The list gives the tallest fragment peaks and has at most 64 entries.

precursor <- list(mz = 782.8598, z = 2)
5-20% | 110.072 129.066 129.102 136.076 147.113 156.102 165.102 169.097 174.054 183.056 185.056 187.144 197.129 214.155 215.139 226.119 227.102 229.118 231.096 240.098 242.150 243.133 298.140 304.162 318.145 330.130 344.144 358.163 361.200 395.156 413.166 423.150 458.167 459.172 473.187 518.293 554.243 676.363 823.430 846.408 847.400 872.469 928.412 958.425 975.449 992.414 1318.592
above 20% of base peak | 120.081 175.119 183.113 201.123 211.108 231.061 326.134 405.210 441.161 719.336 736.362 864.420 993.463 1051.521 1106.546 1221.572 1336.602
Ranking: {"EVDDLEQW(diox)ITER": "90%"}
PTMs: dioxidation on W8 | Mass error: -0.1 ppm | Intensity explained: 70% | Backbone bonds with an ion: 10 of 11 | Stretches of unproven order: E1-V2
Annotation: 175.119 [y1], 304.162 [y2], 405.210 [y3], 518.293 [y4], 736.362 [y5], 864.420 [y6], 993.463 [y7], 1106.546 [y8], 1221.572 [y9], 1336.602 [y10], 229.118 [b2], 344.144 [b3], 459.172 [b4], 719.336 [y5-NH3], 846.408 [y6-H2O], 847.400 [y6-NH3], 975.449 [y7-H2O], 1318.592 [y10-H2O], 211.108 [b2-H2O], 326.134 [b3-H2O], 441.161 [b4-H2O], 554.243 [b5-H2O], 201.123 [a2], 187.144 [internal-IT-CO], 197.129 [internal-IT-H2O], 215.139 [internal-IT], 231.061 [internal-DD], 231.096 [internal-TE], 243.133 [internal-LE], 330.130 [internal-VDD], 358.163 [internal-DLE], 473.187 [internal-DDLE]

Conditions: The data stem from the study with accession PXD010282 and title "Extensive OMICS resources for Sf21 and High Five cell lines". The study's record names Spodoptera frugiperda and Trichoplusia ni. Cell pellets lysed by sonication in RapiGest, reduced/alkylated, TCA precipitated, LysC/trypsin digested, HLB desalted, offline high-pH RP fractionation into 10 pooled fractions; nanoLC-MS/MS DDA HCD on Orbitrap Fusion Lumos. Recorded for this sample: strain: Sf21; material: cells; extract: tryptic peptides, high pH reversed-phase prefractionated; method: MaxQuant Andromeda peak list, HCD FTMS. Digestion was done with trypsin. Fragment peaks have been charge-reduced to 1+ wherever their charge could be determined.